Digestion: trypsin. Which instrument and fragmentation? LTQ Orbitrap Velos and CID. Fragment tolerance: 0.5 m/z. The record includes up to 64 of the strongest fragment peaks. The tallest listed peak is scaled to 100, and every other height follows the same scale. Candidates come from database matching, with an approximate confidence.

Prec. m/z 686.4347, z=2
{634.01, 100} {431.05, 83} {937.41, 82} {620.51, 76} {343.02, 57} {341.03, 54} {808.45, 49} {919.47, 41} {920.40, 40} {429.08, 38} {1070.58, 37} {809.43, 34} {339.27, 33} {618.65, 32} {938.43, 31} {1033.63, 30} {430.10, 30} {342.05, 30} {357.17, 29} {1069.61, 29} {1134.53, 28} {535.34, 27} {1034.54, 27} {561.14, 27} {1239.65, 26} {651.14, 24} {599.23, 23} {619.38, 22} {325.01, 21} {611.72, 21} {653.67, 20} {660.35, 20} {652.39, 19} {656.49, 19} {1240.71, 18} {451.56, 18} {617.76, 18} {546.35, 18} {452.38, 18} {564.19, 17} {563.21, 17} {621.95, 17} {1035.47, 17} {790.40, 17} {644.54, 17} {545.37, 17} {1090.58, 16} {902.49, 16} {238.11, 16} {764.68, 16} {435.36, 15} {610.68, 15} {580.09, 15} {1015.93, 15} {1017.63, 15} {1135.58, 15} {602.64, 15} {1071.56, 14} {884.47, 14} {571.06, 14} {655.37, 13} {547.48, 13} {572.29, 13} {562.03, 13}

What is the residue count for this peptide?
It contains 12 residues.

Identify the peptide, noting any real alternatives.
K(+4)GIK(+4)EEVQLTSK(+4) - very high

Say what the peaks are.
238.11: y2
339.27: y3
808.45: y7
937.41: y8
1069.61: y9
535.34: y9^2
1239.65: y11
620.51: y11^2
435.36: b4
564.19: b5
1033.63: b9
1134.53: b10
790.40: y7-H2O
546.35: b5-H2O
902.49: b8-H2O
938.43: y8 M+1
1135.58: b10 M+1
1240.71: y11 M+1

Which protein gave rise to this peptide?
Stalled ribosome sensor GCN1 (GCN1, Q92616), residues 818 to 829.

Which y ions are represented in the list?
y2, y3, y7, y8, y9 and y11.